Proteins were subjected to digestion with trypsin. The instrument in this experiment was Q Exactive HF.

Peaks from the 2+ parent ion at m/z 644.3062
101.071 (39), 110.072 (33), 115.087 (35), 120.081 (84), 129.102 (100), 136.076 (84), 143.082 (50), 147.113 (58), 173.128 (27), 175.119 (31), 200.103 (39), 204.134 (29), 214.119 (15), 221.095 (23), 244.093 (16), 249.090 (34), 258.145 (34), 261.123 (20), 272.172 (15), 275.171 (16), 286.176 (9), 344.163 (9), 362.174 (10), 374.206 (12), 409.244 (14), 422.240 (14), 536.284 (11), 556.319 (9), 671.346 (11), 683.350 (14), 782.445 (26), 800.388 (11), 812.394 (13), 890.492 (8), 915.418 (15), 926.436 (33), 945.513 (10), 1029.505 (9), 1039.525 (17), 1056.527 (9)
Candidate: M[+15.9949]TINEFNFAGK (confidence 0.99)
Theoretical neutral mass: 1286.5965 Da; Mass error: +1.0 ppm; Matched intensity: 48%; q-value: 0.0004; Precursor neutral mass: 1286.598 Da; Stretches of unproven order: M1-T2
Identified fragments: 120.08: imm(F) | 129.10: y1-H2O | 147.11: y1 | 204.13: y2 | 221.10: a2 | 249.09: b2 | 258.15: y3-NH3 | 275.17: y3 | 344.16: b3-H2O | 362.17: b3 | 422.24: y4 | 536.28: y5 | 683.35: y6 | 812.39: y7 | 926.44: y8 | 1039.53: y9